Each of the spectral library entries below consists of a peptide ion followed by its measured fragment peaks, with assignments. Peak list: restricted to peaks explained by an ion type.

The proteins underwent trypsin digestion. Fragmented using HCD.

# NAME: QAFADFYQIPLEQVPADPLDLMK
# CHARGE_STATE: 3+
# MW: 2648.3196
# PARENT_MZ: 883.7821
147.112|7 (y1)
169.097|5 (int(PA))
183.149|22 (int(IP-CO))
211.144|25 (int(IP))
215.139|4 (int(LE-CO))
240.098|6 (int(EQ-H2O))
243.134|3 (int(LE))
258.109|6 (int(EQ))
284.123|9 (int(PAD))
292.129|7 (int(YQ))
326.171|21 (int(DPL))
334.138|7 (int(FAD))
340.187|35 (int(PLE))
468.245|50 (int(PLEQ))
500.263|15 (y9++)
506.265|5 (y4)
516.210|27 (b5-NH3)
533.235|7 (b5)
567.317|21 (int(PLEQV))
609.289|16 (int(PADPLD))
662.298|5 (b6-H2O)
663.280|5 (b6-NH3)
680.307|9 (b6)
716.402|66 (y6)
831.428|7 (y7)
843.375|8 (b7)
902.465|9 (y8)
971.429|7 (b8)
999.517|100 (y9)
1067.496|9 (b9-NH3)
1084.522|22 (b9)
1098.602|6 (y10)
//
Probability: 0.99